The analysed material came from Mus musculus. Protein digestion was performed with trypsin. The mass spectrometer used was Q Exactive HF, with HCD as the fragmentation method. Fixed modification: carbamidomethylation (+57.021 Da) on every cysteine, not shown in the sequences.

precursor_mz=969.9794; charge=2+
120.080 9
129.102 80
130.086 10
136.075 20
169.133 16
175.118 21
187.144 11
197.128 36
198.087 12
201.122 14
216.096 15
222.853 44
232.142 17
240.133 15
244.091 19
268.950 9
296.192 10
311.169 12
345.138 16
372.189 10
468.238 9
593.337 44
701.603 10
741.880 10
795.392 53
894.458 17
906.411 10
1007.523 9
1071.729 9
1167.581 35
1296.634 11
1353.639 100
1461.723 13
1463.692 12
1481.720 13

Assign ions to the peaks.
y1 (175.118), y2 (232.142), y5 (593.337), y7 (795.392), y8 (894.458), y10 (1167.581), y11 (1296.634), y12 (1353.639), y13 (1481.720), b2-18 (197.128), b3-18 (311.169), a2 (187.144), TN-18 internal (198.087), TN internal (216.096), NE internal (244.091), TNE internal (345.138), NEK internal (372.189), Imm-F (120.080)

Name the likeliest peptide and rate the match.
ITNEKGECIVSDFTIGR (firm, 99%)

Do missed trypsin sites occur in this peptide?
The count is 1, after K5.